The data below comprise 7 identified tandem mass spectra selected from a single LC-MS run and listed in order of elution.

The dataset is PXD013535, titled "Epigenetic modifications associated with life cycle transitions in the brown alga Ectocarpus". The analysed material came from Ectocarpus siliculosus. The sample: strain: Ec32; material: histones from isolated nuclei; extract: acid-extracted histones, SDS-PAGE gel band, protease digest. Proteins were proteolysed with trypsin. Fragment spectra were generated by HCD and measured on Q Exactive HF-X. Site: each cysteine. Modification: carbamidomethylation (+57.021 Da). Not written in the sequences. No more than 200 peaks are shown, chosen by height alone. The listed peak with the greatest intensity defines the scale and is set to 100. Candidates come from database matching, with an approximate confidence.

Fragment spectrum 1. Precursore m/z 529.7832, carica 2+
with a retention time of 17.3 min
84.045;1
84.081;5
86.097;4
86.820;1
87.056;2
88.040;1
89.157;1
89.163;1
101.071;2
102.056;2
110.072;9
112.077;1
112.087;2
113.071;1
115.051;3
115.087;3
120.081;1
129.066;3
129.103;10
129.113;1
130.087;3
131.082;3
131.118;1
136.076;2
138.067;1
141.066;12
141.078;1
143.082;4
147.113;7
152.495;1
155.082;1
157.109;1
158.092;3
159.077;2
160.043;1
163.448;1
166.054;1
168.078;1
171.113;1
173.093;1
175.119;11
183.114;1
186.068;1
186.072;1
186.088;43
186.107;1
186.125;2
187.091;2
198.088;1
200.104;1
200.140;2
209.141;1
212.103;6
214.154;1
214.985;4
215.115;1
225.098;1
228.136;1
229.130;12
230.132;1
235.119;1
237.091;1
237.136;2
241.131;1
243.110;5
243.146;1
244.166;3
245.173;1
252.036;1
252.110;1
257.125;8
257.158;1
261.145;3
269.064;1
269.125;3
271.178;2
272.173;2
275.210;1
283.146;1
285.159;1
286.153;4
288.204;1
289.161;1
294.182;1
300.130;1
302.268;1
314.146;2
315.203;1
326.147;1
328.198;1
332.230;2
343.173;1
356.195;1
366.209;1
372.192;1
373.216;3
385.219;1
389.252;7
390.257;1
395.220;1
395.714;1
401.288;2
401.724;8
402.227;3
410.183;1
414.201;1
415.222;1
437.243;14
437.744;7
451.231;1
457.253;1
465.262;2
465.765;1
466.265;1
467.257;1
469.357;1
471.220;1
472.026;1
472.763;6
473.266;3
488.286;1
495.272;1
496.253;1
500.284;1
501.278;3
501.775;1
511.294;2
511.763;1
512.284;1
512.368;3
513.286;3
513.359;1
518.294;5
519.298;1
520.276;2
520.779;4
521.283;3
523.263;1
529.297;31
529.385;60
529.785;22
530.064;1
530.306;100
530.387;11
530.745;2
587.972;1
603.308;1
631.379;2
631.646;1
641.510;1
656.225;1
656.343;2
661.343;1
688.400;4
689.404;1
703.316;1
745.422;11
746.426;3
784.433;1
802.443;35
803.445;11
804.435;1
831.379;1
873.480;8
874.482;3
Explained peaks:
  147.11 y1
  275.21 y2
  332.23 y3
  389.25 y4
  518.29 y5
  631.38 y6
  688.40 y7
  745.42 y8
  373.22 y8++
  802.44 y9
  401.72 y9++
  873.48 y10
  437.24 y10++
  472.76 y11++
  501.28 y12++
  115.05 b2
  186.09 b3
  257.13 b4
  314.15 b5
  129.10 y1-H2O
  130.09 y1-NH3
  315.20 y3-NH3
  500.28 y5-H2O
  784.43 y9-H2O
  168.08 b3-H2O
  410.18 b7-H2O
  523.26 b8-H2O
  87.06 a2
  158.09 a3
  229.13 a4
  286.15 a5
  520.78 parent-H2O++
  529.79 parent++
  101.07 internal GA-CO
  115.09 internal AA-CO
  129.07 internal GA
  143.08 internal AA
  171.11 internal GL
  186.13 internal GK
  200.10 internal GAA
  228.14 internal GGL
  243.11 internal AGGG
  243.15 internal GGK
  285.16 internal GGGL
  84.05 imm. E-H2O
  84.08 imm. K-NH3
  86.10 imm. L/I
  102.06 imm. E
  187.09 b3 isotope
  230.13 a4 isotope
  390.26 y4 isotope
  402.23 y9++ isotope
  437.74 y10++ isotope
  473.27 y11++ isotope
  501.78 y12++ isotope
  519.30 y5 isotope
  521.28 parent-H2O++ isotope
  689.40 y7 isotope
  746.43 y8 isotope
  803.45 y9 isotope
  874.48 y10 isotope
Hits:
  GGAAGGGLEGGKK (confident)
Precursor mass error: +0.2 ppm
Explained intensity: 47%
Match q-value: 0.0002
Order not shown by the fragments: none

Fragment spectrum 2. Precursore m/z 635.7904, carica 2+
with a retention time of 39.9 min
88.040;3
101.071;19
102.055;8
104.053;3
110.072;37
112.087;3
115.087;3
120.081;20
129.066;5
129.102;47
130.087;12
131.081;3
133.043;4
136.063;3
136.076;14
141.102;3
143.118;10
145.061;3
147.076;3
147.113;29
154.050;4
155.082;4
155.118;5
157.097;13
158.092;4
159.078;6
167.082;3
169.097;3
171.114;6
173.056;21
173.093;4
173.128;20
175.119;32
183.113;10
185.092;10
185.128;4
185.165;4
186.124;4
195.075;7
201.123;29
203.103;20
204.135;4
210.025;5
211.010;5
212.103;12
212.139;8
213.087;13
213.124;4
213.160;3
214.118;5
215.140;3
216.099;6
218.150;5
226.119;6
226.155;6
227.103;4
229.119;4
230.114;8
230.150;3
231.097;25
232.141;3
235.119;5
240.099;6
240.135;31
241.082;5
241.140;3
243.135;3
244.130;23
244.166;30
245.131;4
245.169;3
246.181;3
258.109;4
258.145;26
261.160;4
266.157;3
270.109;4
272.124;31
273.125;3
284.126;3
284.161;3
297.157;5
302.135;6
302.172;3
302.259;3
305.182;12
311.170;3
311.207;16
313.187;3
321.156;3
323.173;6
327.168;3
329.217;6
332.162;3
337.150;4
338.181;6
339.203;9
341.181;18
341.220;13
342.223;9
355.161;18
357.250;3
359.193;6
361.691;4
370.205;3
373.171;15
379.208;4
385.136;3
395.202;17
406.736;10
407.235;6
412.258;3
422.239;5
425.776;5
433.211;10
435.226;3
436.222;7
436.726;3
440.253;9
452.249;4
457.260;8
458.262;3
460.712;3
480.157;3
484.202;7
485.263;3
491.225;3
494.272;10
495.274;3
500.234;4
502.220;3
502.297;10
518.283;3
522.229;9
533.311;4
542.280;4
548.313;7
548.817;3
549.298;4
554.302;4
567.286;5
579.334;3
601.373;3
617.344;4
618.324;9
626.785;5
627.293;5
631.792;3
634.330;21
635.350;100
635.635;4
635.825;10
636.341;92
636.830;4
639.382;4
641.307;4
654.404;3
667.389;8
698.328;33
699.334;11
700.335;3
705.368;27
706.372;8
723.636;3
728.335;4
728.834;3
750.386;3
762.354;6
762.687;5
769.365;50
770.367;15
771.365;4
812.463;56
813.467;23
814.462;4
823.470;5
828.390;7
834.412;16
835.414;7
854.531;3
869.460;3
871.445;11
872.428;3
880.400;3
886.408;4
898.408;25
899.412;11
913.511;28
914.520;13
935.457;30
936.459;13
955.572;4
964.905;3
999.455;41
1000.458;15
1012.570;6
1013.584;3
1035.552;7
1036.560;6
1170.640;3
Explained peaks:
  175.12 y1
  338.18 y2
  395.20 y3
  494.27 y4
  641.31 y5
  698.33 y6
  769.37 y7
  898.41 y8
  999.46 y9
  500.23 y9++
  173.06 b2
  272.12 b3
  373.17 b4
  158.09 y1-NH3
  321.16 y2-NH3
  634.33 y6-CH4SO
  705.37 y7-CH4SO
  834.41 y8-CH4SO
  880.40 y8-H2O
  935.46 y9-CH4SO
  491.23 y9-H2O++
  355.16 b4-H2O
  484.20 b5-H2O
  88.04 a1
  145.06 a2
  244.13 a3
  626.79 parent-H2O++
  240.10 internal EAG-H2O
  240.14 internal GVT-H2O
  258.11 internal EAG
  258.15 internal GVT
  284.13 internal TEA-H2O
  302.14 internal TEA
  102.06 imm. E
  104.05 imm. M
  112.09 imm. R-NH3
  136.08 imm. Y
  241.14 internal GVT-H2O isotope
  245.13 a3 isotope
  273.13 b3 isotope
  495.27 y4 isotope
  627.29 parent-H2O++ isotope
  699.33 y6 isotope
  700.34 y6 2nd isotope
  706.37 y7-CH4SO isotope
  770.37 y7 isotope
  771.37 y7 2nd isotope
  835.41 y8-CH4SO isotope
  899.41 y8 isotope
  936.46 y9-CH4SO isotope
  1000.46 y9 isotope
Hits:
  DGVTEAGM(+15.99)VGYR (confident)
Precursor mass error: +0.2 ppm
Explained intensity: 34%
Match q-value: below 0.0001
Order not shown by the fragments: D1-G2

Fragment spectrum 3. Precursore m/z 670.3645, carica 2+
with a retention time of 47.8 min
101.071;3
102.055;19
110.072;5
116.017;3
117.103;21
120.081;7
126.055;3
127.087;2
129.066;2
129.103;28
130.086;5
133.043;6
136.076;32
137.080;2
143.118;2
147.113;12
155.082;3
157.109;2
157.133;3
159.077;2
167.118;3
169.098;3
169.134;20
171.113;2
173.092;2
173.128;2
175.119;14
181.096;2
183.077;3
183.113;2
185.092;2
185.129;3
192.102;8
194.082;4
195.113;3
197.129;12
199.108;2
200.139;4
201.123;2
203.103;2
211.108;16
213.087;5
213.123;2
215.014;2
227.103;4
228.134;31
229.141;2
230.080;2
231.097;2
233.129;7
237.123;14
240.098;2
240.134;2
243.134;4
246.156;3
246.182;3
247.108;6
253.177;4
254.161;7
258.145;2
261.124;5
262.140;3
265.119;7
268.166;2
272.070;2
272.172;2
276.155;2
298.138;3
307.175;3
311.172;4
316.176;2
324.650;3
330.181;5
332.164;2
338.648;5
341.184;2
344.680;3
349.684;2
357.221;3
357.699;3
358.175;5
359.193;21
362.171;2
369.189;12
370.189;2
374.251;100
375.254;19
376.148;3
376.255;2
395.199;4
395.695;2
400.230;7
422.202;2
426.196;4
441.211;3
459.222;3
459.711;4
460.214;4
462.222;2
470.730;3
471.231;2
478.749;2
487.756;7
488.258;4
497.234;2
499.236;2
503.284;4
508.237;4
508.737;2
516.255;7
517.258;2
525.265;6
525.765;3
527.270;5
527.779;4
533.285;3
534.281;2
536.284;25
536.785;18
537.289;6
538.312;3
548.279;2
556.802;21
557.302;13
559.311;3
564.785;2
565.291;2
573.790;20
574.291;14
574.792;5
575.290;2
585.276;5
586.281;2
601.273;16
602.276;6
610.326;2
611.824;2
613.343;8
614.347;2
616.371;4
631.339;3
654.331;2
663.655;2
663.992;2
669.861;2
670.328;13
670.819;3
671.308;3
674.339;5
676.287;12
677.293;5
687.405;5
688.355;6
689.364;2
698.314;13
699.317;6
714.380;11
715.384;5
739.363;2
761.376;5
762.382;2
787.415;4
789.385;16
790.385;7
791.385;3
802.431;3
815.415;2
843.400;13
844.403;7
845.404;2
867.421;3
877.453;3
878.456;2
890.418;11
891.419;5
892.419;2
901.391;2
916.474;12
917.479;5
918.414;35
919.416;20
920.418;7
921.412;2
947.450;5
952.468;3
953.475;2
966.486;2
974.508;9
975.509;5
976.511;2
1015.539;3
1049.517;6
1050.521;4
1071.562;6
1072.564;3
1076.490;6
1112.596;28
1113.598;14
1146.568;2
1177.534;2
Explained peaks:
  147.11 y1
  246.18 y2
  503.28 y4
  616.37 y5
  687.41 y6
  802.43 y7
  916.47 y8
  1015.54 y9
  1112.60 y10
  556.80 y10++
  228.13 b2
  966.49 b9
  129.10 y1-H2O
  130.09 y1-NH3
  611.82 y11-H2O++
  211.11 b2-NH3
  307.18 b3-H2O
  200.14 a2
  101.07 imm. Q
  102.06 imm. E
  557.30 y10++ isotope
  917.48 y8 isotope
  1113.60 y10 isotope
Hits:
  VQPVNDALEQVK (confident)
Precursor mass error: +0.1 ppm
Explained intensity: 19%
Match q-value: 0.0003
Order not shown by the fragments: V1-Q2
Another precursor seems to contribute: YTECLDSLPDK (2+, m/z 670.80): y2 262.14, b2 265.12, y3 359.19, y5 559.31, y6 674.34, y7 787.42, y8 947.45, y9 1076.49

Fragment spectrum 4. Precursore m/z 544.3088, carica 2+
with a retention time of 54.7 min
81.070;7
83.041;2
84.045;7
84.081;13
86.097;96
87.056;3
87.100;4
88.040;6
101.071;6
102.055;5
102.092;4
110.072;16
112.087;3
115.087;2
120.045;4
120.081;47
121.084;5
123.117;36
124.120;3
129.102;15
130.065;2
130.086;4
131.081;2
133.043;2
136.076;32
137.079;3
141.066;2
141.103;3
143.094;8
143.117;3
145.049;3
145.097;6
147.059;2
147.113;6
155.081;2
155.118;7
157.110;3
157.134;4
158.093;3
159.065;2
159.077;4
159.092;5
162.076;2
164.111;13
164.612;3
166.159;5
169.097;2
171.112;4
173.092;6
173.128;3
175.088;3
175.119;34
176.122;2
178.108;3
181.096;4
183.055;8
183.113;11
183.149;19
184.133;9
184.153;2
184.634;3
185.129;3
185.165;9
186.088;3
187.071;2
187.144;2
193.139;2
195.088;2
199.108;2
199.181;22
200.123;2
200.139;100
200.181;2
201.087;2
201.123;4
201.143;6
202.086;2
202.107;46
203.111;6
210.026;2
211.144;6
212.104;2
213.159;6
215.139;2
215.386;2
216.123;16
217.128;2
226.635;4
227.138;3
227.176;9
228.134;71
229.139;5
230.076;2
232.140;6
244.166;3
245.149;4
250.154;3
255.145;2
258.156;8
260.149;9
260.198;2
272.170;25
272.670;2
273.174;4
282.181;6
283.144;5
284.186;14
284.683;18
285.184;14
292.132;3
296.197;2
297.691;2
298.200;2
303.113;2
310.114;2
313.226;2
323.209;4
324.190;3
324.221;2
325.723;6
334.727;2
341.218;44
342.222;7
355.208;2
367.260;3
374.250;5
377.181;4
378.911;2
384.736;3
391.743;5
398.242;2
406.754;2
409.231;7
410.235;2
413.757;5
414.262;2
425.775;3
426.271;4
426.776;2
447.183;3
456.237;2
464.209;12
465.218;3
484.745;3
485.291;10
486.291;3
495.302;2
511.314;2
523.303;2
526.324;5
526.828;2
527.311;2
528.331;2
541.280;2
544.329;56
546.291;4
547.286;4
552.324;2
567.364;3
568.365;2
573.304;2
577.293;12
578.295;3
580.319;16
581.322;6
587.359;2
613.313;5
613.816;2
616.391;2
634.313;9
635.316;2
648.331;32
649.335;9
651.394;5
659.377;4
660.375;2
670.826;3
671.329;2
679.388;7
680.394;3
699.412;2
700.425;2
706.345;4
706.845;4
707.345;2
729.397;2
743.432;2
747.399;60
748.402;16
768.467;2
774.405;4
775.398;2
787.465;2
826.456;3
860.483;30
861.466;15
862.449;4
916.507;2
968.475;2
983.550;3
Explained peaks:
  175.12 y1
  377.18 y3
  464.21 y4
  577.29 y5
  648.33 y6
  747.40 y7
  860.48 y8
  228.13 b2
  341.22 b3
  157.11 y1-H2O
  158.09 y1-NH3
  447.18 y4-NH3
  323.21 b3-H2O
  324.19 b3-NH3
  87.06 a1
  200.14 a2
  313.23 a3
  143.12 internal VA-CO
  157.13 internal AI-CO
  171.11 internal VA
  173.13 internal IS-CO
  183.11 internal IS-H2O
  185.13 internal AI
  185.17 internal IV-CO
  199.18 internal LI-CO
  201.12 internal IS
  213.16 internal IV
  227.18 internal LI
  86.10 imm. L/I
  88.04 imm. D
  112.09 imm. R-NH3
  87.10 imm. L/I isotope
  176.12 y1 isotope
  200.18 internal LI-CO isotope
  229.14 b2 isotope
  342.22 b3 isotope
  578.30 y5 isotope
  649.34 y6 isotope
  748.40 y7 isotope
Hits:
  NLIVAISSDR (confident)
Precursor mass error: -0.3 ppm
Explained intensity: 42%
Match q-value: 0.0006
Order not shown by the fragments: N1-L2, S8-D9

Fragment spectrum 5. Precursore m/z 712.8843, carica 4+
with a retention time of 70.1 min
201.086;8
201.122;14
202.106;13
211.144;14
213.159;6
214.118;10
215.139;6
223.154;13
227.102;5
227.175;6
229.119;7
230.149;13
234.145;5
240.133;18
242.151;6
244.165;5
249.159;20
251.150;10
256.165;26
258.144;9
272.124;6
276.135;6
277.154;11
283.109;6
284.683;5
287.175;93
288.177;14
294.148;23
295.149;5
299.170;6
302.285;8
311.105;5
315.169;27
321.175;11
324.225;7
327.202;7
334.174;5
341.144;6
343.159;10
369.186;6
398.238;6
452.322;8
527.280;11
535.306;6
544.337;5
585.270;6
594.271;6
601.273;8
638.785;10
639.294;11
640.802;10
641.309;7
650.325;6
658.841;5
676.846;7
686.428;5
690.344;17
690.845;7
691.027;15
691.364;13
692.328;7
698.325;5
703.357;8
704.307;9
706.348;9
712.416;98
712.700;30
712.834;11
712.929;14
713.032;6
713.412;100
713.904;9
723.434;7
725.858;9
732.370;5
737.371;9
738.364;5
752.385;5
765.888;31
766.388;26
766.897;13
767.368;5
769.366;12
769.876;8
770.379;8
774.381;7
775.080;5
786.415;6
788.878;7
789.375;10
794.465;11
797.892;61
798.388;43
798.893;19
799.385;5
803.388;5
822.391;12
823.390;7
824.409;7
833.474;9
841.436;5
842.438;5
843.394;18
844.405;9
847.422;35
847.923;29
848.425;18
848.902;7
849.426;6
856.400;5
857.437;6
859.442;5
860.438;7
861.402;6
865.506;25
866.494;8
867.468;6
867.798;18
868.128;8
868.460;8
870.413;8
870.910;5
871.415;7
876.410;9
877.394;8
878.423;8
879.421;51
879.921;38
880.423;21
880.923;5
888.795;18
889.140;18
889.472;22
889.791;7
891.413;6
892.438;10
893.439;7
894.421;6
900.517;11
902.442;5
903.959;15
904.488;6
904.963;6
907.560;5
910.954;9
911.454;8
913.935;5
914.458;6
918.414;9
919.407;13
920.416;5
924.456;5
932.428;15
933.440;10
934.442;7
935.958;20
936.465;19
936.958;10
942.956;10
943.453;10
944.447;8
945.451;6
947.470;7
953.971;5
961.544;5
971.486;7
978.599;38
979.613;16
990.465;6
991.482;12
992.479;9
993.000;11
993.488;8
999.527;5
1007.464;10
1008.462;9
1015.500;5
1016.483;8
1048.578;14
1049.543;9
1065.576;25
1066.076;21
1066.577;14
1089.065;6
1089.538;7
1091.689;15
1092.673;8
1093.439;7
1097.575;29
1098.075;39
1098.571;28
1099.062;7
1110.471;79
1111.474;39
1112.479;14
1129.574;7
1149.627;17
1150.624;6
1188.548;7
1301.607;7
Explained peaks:
  294.15 y2
  767.37 y7
  640.80 y11++
  690.34 y12++
  725.86 y13++
  769.37 y14++
  797.89 y15++
  879.42 y16++
  935.96 y17++
  1097.58 y20++
  841.44 y23+++
  888.80 y25+++
  256.17 b3
  327.20 b4
  398.24 b5
  527.28 b6
  865.51 b9
  978.60 b10
  1091.69 b11
  230.15 y2-CH4SO
  276.14 y2-H2O
  703.36 y7-CH4SO
  765.89 y15-CH4SO++
  788.88 y15-H2O++
  789.38 y15-NH3++
  847.42 y16-CH4SO++
  870.41 y16-H2O++
  903.96 y17-CH4SO++
  1065.58 y20-CH4SO++
  1089.07 y20-NH3++
  214.12 internal AAA
  240.13 internal SAV-H2O
  258.14 internal SAV
  272.12 internal AAE
  324.23 internal PLI
  334.17 internal LYG
  343.16 internal AAAE
  452.32 internal KPLI
  295.15 y2 isotope
  641.31 y11++ isotope
  690.85 y12++ isotope
  766.39 y15-CH4SO++ isotope
  798.39 y15++ isotope
  798.89 y15++ 2nd isotope
  847.92 y16-CH4SO++ isotope
  848.43 y16-CH4SO++ 2nd isotope
  870.91 y16-H2O++ isotope
  871.42 y16-H2O++ 2nd isotope
  879.92 y16++ isotope
  880.42 y16++ 2nd isotope
  880.92 y16++ 3rd isotope
  936.47 y17++ isotope
  1066.08 y20-CH4SO++ isotope
  1066.58 y20-CH4SO++ 2nd isotope
  1098.08 y20++ isotope
  1098.57 y20++ 2nd isotope
Hits:
  ALAAAEKPLILYGSAVLERDDSASIM(+15.99)K (confident)
Precursor mass error: +1.0 ppm
Explained intensity: 38%
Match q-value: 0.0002
Order not shown by the fragments: A1-L2, P8-L9, L17-D20, D21-I25, M26-K27

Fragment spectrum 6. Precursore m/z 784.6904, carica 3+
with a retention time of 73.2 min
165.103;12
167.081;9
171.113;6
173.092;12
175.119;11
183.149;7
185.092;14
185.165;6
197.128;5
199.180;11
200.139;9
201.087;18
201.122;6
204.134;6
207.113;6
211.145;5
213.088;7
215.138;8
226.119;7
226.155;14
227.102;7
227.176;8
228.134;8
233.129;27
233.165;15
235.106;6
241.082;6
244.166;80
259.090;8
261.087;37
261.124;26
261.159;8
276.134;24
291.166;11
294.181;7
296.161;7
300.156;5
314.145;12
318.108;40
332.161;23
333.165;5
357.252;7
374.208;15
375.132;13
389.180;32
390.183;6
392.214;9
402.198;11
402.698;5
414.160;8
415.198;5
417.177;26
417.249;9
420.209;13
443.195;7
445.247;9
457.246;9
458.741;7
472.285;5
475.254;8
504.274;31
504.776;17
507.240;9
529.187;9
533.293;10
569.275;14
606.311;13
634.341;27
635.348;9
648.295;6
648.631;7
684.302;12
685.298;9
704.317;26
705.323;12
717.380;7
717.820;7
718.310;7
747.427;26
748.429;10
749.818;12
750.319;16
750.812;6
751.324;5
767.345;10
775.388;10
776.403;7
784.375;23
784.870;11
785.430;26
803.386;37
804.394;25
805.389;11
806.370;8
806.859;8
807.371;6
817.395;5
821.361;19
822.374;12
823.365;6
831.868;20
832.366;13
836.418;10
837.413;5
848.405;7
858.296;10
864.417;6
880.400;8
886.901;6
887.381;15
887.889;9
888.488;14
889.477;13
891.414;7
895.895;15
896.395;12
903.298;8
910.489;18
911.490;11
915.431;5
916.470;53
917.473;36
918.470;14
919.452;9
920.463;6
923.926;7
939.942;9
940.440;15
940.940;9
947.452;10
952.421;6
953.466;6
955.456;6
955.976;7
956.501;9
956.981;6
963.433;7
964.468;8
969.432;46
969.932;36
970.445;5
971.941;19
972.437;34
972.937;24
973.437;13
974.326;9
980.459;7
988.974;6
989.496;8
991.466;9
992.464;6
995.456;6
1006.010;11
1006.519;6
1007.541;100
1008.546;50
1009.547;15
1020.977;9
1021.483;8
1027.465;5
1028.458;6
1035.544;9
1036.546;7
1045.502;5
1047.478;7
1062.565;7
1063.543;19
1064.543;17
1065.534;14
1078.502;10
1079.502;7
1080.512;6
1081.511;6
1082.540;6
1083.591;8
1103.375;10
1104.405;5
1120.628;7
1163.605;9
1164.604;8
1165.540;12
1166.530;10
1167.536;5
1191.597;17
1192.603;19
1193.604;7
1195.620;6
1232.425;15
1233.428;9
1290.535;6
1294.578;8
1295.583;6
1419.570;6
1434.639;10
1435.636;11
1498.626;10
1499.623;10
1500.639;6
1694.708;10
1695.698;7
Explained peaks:
  204.13 y2
  291.17 y3
  420.21 y4
  533.29 y5
  634.34 y6
  747.43 y7
  910.49 y8
  1007.54 y9
  504.27 y9++
  1120.63 y10
  375.13 b3
  1232.43 b11
  402.20 y4-H2O
  980.46 y18-H2O++
  504.78 y9++ isotope
  635.35 y6 isotope
  748.43 y7 isotope
  911.49 y8 isotope
  1008.55 y9 isotope
  1009.55 y9 2nd isotope
  1233.43 b11 isotope
Hits:
  VDCPSNDDAEELPYITIESGK (confident)
Precursor mass error: +0.8 ppm
Explained intensity: 17%
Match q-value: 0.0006
Order not shown by the fragments: V1-C3, P4-E11, G20-K21
Another precursor seems to contribute: EALM(+15.99)TTVHAM(+15.99)TATQMVVDGTSK (3+, m/z 785.37): b2 201.09, y4 392.21, y5 507.24, y6 606.31, y8 836.42

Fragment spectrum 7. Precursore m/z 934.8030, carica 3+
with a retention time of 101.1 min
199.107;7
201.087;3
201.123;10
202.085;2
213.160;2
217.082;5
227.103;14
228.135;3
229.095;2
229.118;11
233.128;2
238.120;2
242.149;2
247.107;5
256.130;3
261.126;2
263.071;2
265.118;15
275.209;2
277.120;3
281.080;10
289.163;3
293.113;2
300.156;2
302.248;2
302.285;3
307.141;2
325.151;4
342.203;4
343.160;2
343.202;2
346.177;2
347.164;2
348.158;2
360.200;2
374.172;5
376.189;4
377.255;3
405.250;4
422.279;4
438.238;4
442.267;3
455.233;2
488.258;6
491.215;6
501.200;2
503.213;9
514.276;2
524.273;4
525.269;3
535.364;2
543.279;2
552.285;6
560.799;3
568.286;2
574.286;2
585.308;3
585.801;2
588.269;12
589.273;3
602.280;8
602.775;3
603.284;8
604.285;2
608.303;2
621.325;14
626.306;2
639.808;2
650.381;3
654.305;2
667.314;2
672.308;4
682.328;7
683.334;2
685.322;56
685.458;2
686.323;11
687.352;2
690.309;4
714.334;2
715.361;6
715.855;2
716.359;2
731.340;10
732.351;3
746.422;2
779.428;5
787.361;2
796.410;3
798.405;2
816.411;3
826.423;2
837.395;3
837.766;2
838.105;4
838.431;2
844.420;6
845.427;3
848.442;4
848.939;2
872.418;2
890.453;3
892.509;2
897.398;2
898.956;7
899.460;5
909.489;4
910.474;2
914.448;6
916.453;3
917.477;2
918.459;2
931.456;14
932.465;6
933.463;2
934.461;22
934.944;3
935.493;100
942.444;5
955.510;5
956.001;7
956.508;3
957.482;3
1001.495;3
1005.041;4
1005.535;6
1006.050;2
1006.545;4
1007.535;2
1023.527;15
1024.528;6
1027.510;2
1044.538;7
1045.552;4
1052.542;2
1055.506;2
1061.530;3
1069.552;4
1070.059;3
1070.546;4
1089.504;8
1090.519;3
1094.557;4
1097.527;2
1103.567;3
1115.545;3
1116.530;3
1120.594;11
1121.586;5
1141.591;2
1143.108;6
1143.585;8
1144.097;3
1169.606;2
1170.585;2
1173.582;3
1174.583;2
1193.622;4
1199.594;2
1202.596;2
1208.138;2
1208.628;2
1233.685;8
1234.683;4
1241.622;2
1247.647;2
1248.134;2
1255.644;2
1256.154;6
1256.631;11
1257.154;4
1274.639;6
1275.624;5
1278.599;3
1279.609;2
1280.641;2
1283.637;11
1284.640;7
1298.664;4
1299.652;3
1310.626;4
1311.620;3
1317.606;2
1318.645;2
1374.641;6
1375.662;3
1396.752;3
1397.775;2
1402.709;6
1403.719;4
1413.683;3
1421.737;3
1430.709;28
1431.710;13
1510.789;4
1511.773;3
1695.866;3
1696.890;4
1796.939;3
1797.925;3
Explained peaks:
  289.16 y3
  360.20 y4
  488.26 y6
  603.28 y7
  731.34 y8
  844.42 y9
  931.46 y10
  1044.54 y11
  1173.58 y12
  1274.64 y13
  687.35 y14++
  242.15 b3
  442.27 b5
  957.48 b11
  1070.55 b12
  1169.61 b13
  1298.66 b14
  826.42 y9-H2O
  914.45 y10-NH3
  1027.51 y11-NH3
  1256.63 y13-H2O
  1052.54 b12-H2O
  1280.64 b14-H2O
  604.29 y7 isotope
  845.43 y9 isotope
  932.47 y10 isotope
  933.46 y10 2nd isotope
  1174.58 y12 isotope
Hits:
  VAATVGQGGDTLVEMVTELSLQDGAAGGR (probable)
Precursor mass error: +0.2 ppm
Explained intensity: 13%
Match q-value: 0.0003
Order not shown by the fragments: V1-A3, T4-V5, G6-T11, G24-A25, G27-R29